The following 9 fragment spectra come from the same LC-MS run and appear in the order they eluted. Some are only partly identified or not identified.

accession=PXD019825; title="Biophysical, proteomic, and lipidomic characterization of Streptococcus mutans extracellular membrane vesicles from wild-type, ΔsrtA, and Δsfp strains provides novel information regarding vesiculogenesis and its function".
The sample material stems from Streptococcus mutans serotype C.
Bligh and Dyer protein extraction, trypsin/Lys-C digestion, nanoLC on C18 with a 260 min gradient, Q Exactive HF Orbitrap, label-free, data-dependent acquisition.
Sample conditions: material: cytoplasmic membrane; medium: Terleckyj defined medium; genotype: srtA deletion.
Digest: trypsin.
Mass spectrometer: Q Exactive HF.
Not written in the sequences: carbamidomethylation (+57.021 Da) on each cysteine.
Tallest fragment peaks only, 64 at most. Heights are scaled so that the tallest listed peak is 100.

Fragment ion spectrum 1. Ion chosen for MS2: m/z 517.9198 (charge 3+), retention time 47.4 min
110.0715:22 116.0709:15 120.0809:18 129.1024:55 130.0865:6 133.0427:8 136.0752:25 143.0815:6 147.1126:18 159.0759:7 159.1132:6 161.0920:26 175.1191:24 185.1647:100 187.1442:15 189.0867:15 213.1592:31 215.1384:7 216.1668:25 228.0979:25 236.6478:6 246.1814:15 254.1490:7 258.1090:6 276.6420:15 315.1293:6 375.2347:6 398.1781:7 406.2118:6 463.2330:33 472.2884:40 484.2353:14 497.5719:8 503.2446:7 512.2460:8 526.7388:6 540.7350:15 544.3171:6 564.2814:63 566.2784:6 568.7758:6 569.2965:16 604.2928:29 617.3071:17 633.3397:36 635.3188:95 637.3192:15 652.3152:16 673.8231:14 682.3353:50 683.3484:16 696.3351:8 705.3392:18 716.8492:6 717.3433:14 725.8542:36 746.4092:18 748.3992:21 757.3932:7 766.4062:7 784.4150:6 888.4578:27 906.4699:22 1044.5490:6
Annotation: 682.3353: y13++ | 472.2884: y4+ | 725.8542: y14++ | 604.2928: y11++ | 161.0920: a2+ | 228.0979: b3-H2O+ | 175.1191: y1+ | 683.3484: y6-NH3+ | 569.2965: y5-NH3+ | 189.0867: b2+ | 673.8231: y13-NH3++ | 484.2353: y14+++ | 717.3433: y14-NH3++ | 512.2460: p-NH3+++ | 757.3932: y7+ | 375.2347: y3+ | 236.6478: y4++ | 716.8492: y14-H2O++ | 568.7758: y10++
Plausible peptides:
* TSGVAVIEGNNPSLR with a calcium ion in place of two protons (+37.947 Da) (unlocalised), fairly high, 90%

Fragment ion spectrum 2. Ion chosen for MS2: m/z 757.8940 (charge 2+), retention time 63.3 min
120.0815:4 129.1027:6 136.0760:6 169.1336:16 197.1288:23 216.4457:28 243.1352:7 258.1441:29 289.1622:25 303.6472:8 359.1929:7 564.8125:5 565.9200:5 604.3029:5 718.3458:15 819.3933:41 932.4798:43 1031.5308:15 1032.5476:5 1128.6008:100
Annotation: 1128.6008: y10+ | 932.4798: y8+ | 819.3933: y7+ | 258.1441: b3+ | 289.1622: y2+ | 197.1288: internal-PV | 169.1336: internal-PV-CO | 718.3458: y6+ | 1031.5308: y9+ | 243.1352: internal-LE | 564.8125: y10++ | 604.3029: y5+
Plausible peptides:
* SGLEPVITNSLN[Deamidated]NR, fairly high, 95%
Calculated monoisotopic mass: 1513.7736 Da; Error: -0.1 ppm; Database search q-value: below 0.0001

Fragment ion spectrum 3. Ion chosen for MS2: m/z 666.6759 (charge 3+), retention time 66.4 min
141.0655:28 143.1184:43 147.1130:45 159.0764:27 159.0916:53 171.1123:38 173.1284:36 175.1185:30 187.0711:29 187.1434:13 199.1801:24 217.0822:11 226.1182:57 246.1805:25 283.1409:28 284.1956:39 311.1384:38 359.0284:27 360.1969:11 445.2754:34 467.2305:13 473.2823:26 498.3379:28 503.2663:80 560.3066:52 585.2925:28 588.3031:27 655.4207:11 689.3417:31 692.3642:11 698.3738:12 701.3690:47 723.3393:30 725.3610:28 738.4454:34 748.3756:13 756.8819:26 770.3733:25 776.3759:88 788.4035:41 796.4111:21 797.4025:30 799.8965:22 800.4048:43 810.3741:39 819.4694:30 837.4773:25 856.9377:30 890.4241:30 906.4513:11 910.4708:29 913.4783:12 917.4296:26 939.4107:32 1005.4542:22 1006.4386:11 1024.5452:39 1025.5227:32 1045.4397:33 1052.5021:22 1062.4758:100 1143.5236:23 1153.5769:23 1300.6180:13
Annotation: 503.2663: y4+ | 701.3690: y6+ | 147.1130: y1+ | 788.4035: y7+ | 939.4107: y8+ | 689.3417: b13-NH3++ | 187.0711: b2+ | 585.2925: b6+ | 159.0764: a2+ | 917.4296: b17-H2O++ | 756.8819: y13++ | 770.3733: y7-H2O+ | 1052.5021: y9+ | 1300.6180: y11+ | 748.3756: b14++ | 698.3738: b7+
Plausible peptides:
* ADGNKVIFTLESPTPQMK + a sodium ion in place of a proton (+21.982 Da) (site open), fairly high, 90%

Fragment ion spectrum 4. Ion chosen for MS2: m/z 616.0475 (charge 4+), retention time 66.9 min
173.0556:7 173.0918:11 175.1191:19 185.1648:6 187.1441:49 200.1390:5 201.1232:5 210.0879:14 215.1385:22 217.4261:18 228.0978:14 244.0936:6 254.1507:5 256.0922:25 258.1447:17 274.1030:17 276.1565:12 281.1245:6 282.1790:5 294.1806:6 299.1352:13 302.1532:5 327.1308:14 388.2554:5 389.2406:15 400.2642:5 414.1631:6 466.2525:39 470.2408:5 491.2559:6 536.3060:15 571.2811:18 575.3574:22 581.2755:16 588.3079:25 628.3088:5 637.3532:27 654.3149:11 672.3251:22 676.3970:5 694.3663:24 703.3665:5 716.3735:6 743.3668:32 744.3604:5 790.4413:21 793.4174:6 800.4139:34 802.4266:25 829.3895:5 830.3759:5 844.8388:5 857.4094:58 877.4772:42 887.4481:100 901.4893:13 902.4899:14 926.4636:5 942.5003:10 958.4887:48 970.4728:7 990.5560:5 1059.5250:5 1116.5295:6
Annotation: 258.1447: y2-H2O+ | 536.3060: y4+ | 389.2406: y3+ | 902.4899: b8+ | 276.1565: y2+ | 491.2559: y8++
Plausible peptides:
* GQNLLGYRNYADDVVCSFIQ[Deamidated]K, low, 55%

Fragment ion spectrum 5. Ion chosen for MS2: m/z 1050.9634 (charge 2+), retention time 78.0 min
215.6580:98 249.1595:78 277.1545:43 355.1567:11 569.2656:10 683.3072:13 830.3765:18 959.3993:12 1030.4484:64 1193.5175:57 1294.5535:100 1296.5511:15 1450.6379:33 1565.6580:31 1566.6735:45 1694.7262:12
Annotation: 1294.5535: y11+ | 249.1595: a2+ | 1030.4484: y9+ | 1193.5175: y10+ | 1566.6735: y14+ M+1 | 277.1545: b2+ | 1450.6379: y13+ | 1565.6580: y14+ | 830.3765: y7+ | 683.3072: y6+ | 1694.7262: y15+ | 569.2656: y5+
Plausible peptides:
* YLEEN[Deamidated]GVTYAEFNSYGSR at M+1, fairly high, 90%
Calculated monoisotopic mass: 2098.9120 Da

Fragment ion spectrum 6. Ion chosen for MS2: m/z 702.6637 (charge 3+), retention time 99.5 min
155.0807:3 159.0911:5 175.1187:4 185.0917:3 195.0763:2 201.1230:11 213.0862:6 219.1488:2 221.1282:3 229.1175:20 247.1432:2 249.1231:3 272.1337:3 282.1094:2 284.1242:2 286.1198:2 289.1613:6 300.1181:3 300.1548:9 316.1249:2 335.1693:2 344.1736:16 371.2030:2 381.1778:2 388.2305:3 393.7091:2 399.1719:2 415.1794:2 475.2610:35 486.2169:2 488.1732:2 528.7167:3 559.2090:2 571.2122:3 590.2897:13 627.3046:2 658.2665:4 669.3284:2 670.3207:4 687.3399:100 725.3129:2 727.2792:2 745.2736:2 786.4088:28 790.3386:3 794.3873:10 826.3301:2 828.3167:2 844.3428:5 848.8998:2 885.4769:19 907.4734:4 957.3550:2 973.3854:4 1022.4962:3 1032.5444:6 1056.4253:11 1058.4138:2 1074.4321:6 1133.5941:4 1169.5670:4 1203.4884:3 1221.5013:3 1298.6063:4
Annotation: 687.3399: y7+ | 475.2610: y5+ | 786.4088: y8+ | 229.1175: b2+ | 885.4769: y9+ | 344.1736: y7++ | 590.2897: y6+ | 1056.4253: b10-H2O+ | 201.1230: a2+ | 300.1548: b3+ | 289.1613: y3+ | 213.0862: internal-PD | 1032.5444: y10+ | 1074.4321: b10+ | 844.3428: b8+ | 159.0911: W immonium | 658.2665: b7+ | 175.1187: y1+ | 973.3854: b9+ | 1133.5941: y11+ | 1221.5013: b11+ | 1203.4884: b11-H2O+ | 221.1282: internal-TF-CO | 249.1231: internal-TF | 300.1181: internal-PDS | 388.2305: y4+ | 272.1337: y3-NH3+ | 185.0917: internal-PD-CO | 371.2030: y4-NH3+ | 488.1732: internal-N[Deamidated]GWE | 486.2169: b5+ | 415.1794: b4+ | 669.3284: y7-H2O+ | 219.1488: internal-FV-CO | 393.7091: y8++ | 282.1094: internal-PDS-H2O | 247.1432: internal-FV | 335.1693: y7-H2O++ | 826.3301: b8-H2O+
Plausible peptides:
* VEADAN[Deamidated]GWETFVVPDSVGGR, fairly high, 95%
Calculated monoisotopic mass: 2104.9702 Da; Error: -0.4 ppm; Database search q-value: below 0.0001

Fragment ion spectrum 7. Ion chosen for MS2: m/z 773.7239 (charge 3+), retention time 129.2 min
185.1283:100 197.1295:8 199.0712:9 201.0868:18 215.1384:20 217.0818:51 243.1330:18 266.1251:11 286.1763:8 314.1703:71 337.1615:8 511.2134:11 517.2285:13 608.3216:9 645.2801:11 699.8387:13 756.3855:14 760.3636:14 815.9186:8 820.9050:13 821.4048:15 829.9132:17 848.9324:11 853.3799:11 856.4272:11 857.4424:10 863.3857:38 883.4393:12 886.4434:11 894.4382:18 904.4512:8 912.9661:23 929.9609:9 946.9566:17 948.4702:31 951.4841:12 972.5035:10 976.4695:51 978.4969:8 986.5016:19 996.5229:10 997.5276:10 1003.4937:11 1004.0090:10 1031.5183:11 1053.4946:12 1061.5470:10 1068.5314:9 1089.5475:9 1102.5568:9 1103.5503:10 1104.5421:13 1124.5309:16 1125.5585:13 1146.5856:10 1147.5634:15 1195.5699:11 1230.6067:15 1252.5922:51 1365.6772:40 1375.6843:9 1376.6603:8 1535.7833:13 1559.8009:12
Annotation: 185.1283: b2+ | 314.1703: b3+ | 217.0818: y2-H2O+ | 976.4695: b10+ | 863.3857: b9+ | 948.4702: a10+ | 912.9661: b19++ | 215.1384: internal-EL-CO | 986.5016: b20++ | 243.1330: internal-EL | 201.0868: internal-AE | 946.9566: y19++ | 1230.6067: y12+ | 760.3636: y6+ | 1559.8009: b17+ | 1003.4937: y20++ | 1031.5183: y9+ | 266.1251: internal-HQ | 848.9324: b18++ | 1146.5856: b12+ | 1103.5503: y22++ | 1102.5568: y10+ | 1089.5475: b11+ | 1375.6843: b15+ | 286.1763: a3+ | 337.1615: internal-AHQ | 904.4512: b19-NH3++
Plausible peptides:
* IAELGNDAGIIGAASLAHQFLES, carrying a sodium ion in place of a proton (+21.982 Da) at an undetermined site, fairly high, 90%

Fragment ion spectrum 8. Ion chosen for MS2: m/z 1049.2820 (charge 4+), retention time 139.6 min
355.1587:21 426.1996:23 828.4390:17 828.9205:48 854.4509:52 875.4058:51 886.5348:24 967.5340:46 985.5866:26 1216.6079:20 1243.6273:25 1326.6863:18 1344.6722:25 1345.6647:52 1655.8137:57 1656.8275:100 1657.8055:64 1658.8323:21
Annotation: 1656.8275: y16+ | 1345.6647: y13+ | 854.4509: b8+ | 875.4058: y9+ | 828.9205: y16++ | 967.5340: b9+ | 1344.6722: b12+ | 1243.6273: b11+ | 426.1996: internal-PQEA | 355.1587: internal-PQE | 1216.6079: y12+ | 1326.6863: b12-H2O+
Plausible peptides:
* FGNTHALILFETPQEALEAIEGGVPITELN[Deamidated]IGSMAHSTGK, low, 55%

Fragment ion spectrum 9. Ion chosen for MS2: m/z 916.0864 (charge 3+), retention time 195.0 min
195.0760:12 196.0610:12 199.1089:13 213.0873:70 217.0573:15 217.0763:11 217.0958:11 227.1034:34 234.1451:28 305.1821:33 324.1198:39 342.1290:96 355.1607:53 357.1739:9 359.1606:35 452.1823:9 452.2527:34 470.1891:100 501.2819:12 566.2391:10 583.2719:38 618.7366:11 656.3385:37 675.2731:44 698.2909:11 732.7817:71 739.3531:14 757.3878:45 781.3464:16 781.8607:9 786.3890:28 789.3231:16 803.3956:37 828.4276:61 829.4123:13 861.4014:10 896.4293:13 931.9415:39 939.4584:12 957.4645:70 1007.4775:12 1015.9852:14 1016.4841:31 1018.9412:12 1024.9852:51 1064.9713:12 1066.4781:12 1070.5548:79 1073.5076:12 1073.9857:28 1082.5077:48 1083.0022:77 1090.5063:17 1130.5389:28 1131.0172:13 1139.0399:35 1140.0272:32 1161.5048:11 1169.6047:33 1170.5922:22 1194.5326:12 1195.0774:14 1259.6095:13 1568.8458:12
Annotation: 470.1891: b4+ | 342.1290: b3+ | 1070.5548: y10+ | 1083.0022: y20++ M+1 | 957.4645: y9+ | 213.0873: b2+ | 828.4276: y8+ | 355.1607: internal-PEQ | 1024.9852: y19++ | 1082.5077: y20++ | 757.3878: y7+ | 931.9415: y18++ | 324.1198: b3-H2O+ | 583.2719: b5+ | 803.3956: y15++ | 656.3385: y6+ | 1139.0399: y21++ | 227.1034: internal-PE | 452.2527: y4+ | 1169.6047: y11+ | 305.1821: y3+ | 1016.4841: y19-NH3++ | 1130.5389: y21-NH3++ | 234.1451: y2+ | 1073.9857: y20-NH3++ | 1015.9852: y19-H2O++ | 199.1089: internal-PE-CO | 896.4293: y17++ | 1073.5076: y20-H2O++ | 195.0760: b2-H2O+ | 939.4584: y9-H2O+ | 698.2909: b6+ | 566.2391: b5-NH3+ | 357.1739: internal-QID | 452.1823: b4-H2O+
Plausible peptides:
* DPEQIDWAADGVEIVLEATGFFASK, carrying a calcium ion in place of two protons (+37.947 Da) at an undetermined site, fairly high, 90%